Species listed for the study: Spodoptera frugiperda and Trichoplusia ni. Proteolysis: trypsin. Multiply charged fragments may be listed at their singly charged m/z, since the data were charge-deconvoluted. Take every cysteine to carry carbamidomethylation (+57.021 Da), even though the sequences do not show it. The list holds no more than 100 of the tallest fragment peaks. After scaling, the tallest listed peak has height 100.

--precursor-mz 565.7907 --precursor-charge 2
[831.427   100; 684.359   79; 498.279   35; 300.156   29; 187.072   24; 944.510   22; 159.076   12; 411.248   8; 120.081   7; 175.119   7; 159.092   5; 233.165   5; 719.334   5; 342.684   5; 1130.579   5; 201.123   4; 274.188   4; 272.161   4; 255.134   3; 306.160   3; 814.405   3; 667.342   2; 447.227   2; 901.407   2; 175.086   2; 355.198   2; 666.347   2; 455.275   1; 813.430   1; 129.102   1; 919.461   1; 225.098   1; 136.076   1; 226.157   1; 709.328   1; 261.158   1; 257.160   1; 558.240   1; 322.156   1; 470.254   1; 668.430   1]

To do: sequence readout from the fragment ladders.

The precursor ion at m/z 565.7907 carries charge 2+, so its neutral mass is 1129.567 Da.

Here is the y series, read from the C-terminus and starting from water plus a proton (19.018):
y1 175.119: +156.101 = R
y2 274.188: +99.069 = V
y3 411.248: +137.060 = H
y4 498.279: +87.031 = S
y5 684.359: +186.080 = W
y6 831.427: +147.068 = F
y7 944.510: +113.083 = L/I
The last y ion falls 186.06 short of MH+, which corresponds to a mass that would fit W, or A + D, or E + G

In the b series, reading runs from the N-terminus and begins at a proton (1.007):
b? 187.072: +186.065 = a mass that would fit W, or A + D, or E + G
b? 300.156: +113.084 = L/I
b? 447.227: +147.071 = F

What the steps support is (186.065 Da)LFWSHVR; they leave the rest open. L stands for leucine or isoleucine, which have the same mass.

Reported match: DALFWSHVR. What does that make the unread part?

DA weighs 186.064, for the gap of 186.065.
Calculated mass 1129.567 Da; observed 1129.567 Da.

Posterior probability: 99%
Annotated peaks:
120.081	imm. F
159.076	a2
159.092	imm. W
175.119	y1
187.072	b2
225.098	int SH
233.165	int LF-CO
257.160	y2-NH3
261.158	int LF
272.161	a3
274.188	y2
300.156	b3
342.684	y5++
411.248	y3
447.227	b4
498.279	y4
666.347	y5-H2O
684.359	y5
814.405	y6-NH3
831.427	y6
944.510	y7
1130.579	precursor